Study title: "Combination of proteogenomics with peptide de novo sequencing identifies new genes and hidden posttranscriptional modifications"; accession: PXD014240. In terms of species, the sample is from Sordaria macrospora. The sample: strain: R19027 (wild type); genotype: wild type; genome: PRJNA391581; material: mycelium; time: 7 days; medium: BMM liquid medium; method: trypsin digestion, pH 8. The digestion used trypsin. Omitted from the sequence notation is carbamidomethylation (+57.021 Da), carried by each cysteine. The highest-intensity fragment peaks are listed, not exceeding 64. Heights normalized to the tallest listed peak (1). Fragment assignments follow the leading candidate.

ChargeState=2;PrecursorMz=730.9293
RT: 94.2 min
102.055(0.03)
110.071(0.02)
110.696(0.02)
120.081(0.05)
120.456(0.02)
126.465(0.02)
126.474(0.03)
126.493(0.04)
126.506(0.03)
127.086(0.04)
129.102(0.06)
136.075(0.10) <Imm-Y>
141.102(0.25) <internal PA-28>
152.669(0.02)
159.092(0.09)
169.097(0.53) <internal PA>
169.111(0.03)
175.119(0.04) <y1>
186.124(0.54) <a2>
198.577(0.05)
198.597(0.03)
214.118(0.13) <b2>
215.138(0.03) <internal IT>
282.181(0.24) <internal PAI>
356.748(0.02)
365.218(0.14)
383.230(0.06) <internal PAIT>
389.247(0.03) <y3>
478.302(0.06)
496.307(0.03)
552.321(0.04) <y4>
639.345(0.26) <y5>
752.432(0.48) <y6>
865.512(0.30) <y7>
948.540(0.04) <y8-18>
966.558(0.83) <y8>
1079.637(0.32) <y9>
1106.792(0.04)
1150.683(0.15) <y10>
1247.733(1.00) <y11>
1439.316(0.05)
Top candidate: NVPAITILSYLTR
How sure: 99%
PTMs: none; Calculated monoisotopic mass: 1459.8399 Da; Precursor mass error: +2.9 ppm; Share of listed intensity explained: 85%; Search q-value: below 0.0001; Protein match: Cyclin-domain-containing protein (SMACR_08651, A0A8S8ZGE8); Residues whose order the peaks leave open: N1-V2, L11-T12